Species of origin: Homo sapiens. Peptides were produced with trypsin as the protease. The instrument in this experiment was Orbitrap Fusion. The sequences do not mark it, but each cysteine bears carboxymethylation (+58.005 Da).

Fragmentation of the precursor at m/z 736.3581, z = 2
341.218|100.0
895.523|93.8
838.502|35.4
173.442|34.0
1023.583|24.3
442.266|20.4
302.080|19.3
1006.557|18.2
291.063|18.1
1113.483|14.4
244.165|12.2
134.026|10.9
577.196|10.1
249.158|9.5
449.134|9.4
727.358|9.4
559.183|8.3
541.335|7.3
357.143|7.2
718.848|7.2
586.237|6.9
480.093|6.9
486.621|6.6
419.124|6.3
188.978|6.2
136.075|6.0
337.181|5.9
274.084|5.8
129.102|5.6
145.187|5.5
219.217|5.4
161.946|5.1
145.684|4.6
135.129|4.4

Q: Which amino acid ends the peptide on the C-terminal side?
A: That is lysine (K).

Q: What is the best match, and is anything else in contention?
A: GTCEQGPSIVTPPK
P(correct): 0.99

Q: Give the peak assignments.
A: y2 (244.17) | y3 (341.22) | y4 (442.27) | y5 (541.34) | y8 (838.50) | y9 (895.52) | y10 (1023.58) | b4 (449.13) | b5 (577.20) | y1-H2O (129.10) | y10-NH3 (1006.56) | b3-H2O (302.08) | b5-H2O (559.18) | b11-H2O (1113.48) | parent-H2O^2 (727.36) | int(CE) (291.06) | int(CEQ) (419.12)